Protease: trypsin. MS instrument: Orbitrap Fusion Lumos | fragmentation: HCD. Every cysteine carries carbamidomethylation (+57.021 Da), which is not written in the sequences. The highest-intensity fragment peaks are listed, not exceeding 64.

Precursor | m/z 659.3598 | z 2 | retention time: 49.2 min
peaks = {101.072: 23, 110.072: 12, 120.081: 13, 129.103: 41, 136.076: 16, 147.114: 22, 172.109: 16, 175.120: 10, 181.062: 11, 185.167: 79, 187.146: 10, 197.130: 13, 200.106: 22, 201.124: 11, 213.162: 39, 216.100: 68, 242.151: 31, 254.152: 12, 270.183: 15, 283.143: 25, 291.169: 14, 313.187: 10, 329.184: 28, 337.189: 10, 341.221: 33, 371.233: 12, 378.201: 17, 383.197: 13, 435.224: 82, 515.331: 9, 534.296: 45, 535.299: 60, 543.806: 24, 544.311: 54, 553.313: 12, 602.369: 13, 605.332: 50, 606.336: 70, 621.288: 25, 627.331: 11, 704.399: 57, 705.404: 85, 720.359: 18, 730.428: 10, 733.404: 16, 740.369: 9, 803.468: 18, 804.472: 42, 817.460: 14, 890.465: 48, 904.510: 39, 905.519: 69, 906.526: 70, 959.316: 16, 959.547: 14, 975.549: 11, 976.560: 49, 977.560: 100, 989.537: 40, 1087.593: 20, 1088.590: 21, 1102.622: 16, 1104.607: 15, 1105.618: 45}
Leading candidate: SQIVGLVGESGSGK
Confidence: very high, 99%
Runners-up: none close
Mods: none
Calculated mass: 1316.6936 Da
Precursor mass error: +8.7 ppm
Intensity explained: 22%
Backbone bonds with an ion: 8 of 13
Precursor neutral mass: 1316.705 Da
Order taken from the database: S1-Q2, G5-L6, G8-E9, S10-G11, S12-G13
Labelled peaks: y1 = 147.114, y3 = 291.169, y5 = 435.224, y7 = 621.288, y8 = 720.359, y10 = 890.465, y11 = 989.537, y12 = 1102.622, b2 = 216.100, b3 = 329.184, y1-H2O = 129.103, immonium Q = 101.072
Likely co-fragmented peptide: VLQATVVAVGSGSK, charge 2, m/z 658.39; its peaks: b2 = 213.162, b3 = 341.221, y4 = 378.201, y6 = 534.296, y7 = 605.332, y8 = 704.399, y9 = 803.468, y11 = 975.549